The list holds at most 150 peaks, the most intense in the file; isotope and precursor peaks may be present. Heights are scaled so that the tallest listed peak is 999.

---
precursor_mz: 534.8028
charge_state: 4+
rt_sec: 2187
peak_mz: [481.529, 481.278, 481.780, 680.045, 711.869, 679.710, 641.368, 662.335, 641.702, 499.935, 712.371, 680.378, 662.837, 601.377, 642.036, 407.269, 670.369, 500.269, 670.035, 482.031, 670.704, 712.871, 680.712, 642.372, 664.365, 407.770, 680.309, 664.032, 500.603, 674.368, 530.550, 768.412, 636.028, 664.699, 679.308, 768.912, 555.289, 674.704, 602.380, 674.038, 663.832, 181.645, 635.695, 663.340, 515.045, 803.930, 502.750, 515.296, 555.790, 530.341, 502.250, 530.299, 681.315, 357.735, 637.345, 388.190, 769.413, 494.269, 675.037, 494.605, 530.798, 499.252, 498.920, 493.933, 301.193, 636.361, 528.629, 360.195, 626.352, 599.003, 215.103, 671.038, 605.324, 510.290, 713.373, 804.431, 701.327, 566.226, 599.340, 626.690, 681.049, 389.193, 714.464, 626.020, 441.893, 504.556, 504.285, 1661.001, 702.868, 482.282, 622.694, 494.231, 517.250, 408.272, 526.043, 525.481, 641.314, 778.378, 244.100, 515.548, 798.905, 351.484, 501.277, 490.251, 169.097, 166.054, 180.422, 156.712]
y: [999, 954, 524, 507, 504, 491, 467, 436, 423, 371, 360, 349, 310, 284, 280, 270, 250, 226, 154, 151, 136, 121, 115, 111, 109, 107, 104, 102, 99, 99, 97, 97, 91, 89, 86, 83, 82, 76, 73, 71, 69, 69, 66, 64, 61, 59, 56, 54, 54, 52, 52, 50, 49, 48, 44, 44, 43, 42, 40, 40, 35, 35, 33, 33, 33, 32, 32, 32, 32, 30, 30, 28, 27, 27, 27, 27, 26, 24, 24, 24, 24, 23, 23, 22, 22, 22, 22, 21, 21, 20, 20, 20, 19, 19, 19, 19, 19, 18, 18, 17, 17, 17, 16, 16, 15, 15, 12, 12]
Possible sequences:
1. VDGGLRPVREEDVIAIRNK: 0.99
PTMs: none
Chemical formula: C91H158N30O29
Theoretical neutral mass: 2135.1811 Da
Backbone bonds with an ion: 9 of 18
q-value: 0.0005
Order not shown by the fragments: G3-P7, V8-D12, I16-R17
Fragment annotation: 215.103 (b2+), 301.193 (y5++), 357.735 (y6++), 407.269 (y7++), 407.770 (y7++ isotope), 408.272 (y7++ 2nd isotope), 441.893 (b12+++), 481.278 (y12+++), 530.299 (parent-H2O++++), 530.341 (y4+), 530.550 (parent-NH3++++), 530.798 (parent-NH3++++ isotope), 601.377 (y5+), 602.380 (y5+ isotope), 626.020 (b17+++), 626.352 (b17+++ isotope), 626.690 (b17+++ 2nd isotope), 641.368 (y17+++), 641.702 (y17+++ isotope), 642.036 (y17+++ 2nd isotope), 642.372 (y17+++ 3rd isotope), 662.335 (b12++), 662.837 (b12++ isotope), 663.340 (b12++ 2nd isotope), 664.032 (b18+++), 664.365 (b18+++ isotope), 664.699 (b18+++ 2nd isotope), 679.710 (y18+++), 680.045 (y18+++ isotope), 680.378 (y18+++ 2nd isotope), 680.712 (y18+++ 3rd isotope), 702.868 (b13-H2O++), 711.869 (b13++), 712.371 (b13++ isotope), 712.871 (b13++ 2nd isotope), 713.373 (b13++ 3rd isotope), 714.464 (y6+), 768.412 (b14++), 768.912 (b14++ isotope), 769.413 (b14++ 2nd isotope), 803.930 (b15++), 804.431 (b15++ isotope)

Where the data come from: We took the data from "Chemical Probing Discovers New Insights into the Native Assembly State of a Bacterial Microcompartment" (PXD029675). The sample derives from Salmonella enterica subsp. enterica serovar Typhimurium str. LT2. Conditions of this sample: strain: LT2; treatment: DSSO cross-linker. The proteins were cleaved with trypsin. Mass spectrometer: Orbitrap Fusion Lumos. Fragmentation method: CID.